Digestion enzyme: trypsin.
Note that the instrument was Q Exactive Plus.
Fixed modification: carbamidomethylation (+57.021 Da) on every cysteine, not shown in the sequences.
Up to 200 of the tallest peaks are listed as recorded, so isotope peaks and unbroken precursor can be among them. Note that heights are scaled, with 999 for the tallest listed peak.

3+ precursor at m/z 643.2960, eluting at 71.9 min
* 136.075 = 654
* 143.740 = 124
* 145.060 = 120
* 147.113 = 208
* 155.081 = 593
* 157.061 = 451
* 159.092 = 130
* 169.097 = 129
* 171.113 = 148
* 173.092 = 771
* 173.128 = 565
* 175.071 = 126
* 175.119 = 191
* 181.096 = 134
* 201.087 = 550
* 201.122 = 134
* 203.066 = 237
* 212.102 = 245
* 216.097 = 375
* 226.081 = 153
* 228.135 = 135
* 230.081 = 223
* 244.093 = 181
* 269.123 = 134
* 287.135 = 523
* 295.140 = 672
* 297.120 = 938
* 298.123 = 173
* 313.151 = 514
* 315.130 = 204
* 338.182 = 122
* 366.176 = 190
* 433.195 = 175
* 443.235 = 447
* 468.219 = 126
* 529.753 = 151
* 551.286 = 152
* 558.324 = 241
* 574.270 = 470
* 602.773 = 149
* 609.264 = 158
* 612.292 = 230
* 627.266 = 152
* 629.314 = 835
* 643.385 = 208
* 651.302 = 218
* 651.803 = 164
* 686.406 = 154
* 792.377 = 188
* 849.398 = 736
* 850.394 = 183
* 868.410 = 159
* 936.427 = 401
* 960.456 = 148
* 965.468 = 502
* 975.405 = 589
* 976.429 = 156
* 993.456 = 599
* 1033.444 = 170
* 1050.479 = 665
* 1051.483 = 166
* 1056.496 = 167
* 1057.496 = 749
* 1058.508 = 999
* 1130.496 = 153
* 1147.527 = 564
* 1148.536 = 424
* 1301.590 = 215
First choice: AENPTNPGPGGSGYWRPGN (very high, 99%)
Modified residues: none; Formula: C83H118N26O28; Error: +2.7 ppm; Bond coverage: 13 of 18; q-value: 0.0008; Observed mass: 1926.866 Da; Specificity: one end was not made by the enzyme
Peaks accounted for: {"297.120": "b3-H2O", "629.314": "y5", "173.092": "a2", "849.398": "y7", "295.140": "internal-NPT-H2O", "1050.479": "y10", "136.075": "immonium Y", "993.456": "y9", "155.081": "internal-PG", "975.405": "b11-NH3", "1147.527": "y11", "201.087": "b2", "287.135": "y3", "313.151": "internal-NPT", "574.270": "y11++", "443.235": "y4", "1148.536": "y11 iso1", "936.427": "y8", "216.097": "internal-TN", "212.102": "internal-NP", "612.292": "y5-NH3", "651.302": "y13++", "1301.590": "y13", "315.130": "b3", "366.176": "internal-NPGP", "792.377": "y6", "850.394": "y7 iso1", "244.093": "internal-EN", "298.123": "b3-H2O iso1", "1033.444": "y10-NH3", "1051.483": "y10 iso1", "651.803": "y13++ iso1", "609.264": "b6-H2O", "976.429": "y9-NH3", "226.081": "internal-EN-H2O", "1130.496": "y11-NH3", "627.266": "b6", "602.773": "y12++", "269.123": "y3-H2O", "159.092": "immonium W", "145.060": "internal-GS"}